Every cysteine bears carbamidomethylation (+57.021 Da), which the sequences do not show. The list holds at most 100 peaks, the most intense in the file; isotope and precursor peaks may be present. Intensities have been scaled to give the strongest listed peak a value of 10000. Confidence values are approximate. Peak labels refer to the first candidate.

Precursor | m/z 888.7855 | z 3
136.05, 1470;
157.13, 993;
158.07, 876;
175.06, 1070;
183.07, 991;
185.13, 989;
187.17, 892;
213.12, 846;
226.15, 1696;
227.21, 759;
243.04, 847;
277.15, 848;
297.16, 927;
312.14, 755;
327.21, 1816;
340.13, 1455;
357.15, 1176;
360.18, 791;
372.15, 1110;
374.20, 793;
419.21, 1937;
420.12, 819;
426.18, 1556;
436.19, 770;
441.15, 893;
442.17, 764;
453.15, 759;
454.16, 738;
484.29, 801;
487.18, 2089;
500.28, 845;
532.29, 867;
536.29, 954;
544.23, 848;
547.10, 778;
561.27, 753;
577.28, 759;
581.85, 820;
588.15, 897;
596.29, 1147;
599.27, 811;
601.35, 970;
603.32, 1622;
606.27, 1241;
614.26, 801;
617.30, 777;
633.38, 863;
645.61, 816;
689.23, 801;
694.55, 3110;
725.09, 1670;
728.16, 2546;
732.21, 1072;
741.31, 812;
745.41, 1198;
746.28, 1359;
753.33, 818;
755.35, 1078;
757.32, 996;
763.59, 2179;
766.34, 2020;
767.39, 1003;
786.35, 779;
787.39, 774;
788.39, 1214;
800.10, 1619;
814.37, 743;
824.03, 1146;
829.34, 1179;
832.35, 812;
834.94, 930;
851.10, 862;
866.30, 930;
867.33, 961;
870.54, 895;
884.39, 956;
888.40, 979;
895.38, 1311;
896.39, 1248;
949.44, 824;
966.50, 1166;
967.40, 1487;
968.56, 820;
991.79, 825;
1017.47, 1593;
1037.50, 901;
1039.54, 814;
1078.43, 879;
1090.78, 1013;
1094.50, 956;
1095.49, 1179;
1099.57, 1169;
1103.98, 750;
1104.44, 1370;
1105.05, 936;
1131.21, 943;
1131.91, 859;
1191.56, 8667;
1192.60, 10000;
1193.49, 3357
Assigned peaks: 175.06 -> y1 +R, 419.21 -> y3 +PF, 532.29 -> y4 +I, 603.32 -> y5 +A, 766.34 -> y6 +Y, 895.38 -> y7 +E, 966.50 -> y8 +A, 1037.50 -> y9 +A, 1094.50 -> y10 +G, 1191.56 -> y11 +P, 596.29 -> y11^2+, 213.12 -> b2 +LV, 544.23 -> b5 +LAM[Oxidation], 601.35 -> b6 +G, 787.39 -> b8 +GE, 614.26 -> b12^2+, 786.35 -> b15^2+ +M[Oxidation]VP, 814.37 -> b16^2+ +G, 949.44 -> y8-17, 967.40 -> b10-18, 185.13 -> a2, 136.05 -> Imm-Y, 767.39 -> y6 iso1, 968.56 -> b10-18 iso1
Best hit: LVLAM[Oxidation]GGETPIEM[Oxidation]VPGAAEYAIPFR
Match probability: 99%
Other possibilities: none found
Monoisotopic mass: 2663.3339 Da | Bonds covered: 15 of 24 | Order taken from the database: L1-V2, L3-M5, G7-E8, T9-E12, M13-V14, P23-F24

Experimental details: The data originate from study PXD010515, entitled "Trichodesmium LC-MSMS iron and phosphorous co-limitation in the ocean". This sample is of Trichodesmium erythraeum IMS101 origin. Sample details: strain: IMS101. The proteins had been digested by trypsin. Spectrometer: Orbitrap Fusion. Fragment masses are of low resolution, good to about 0.5 m/z.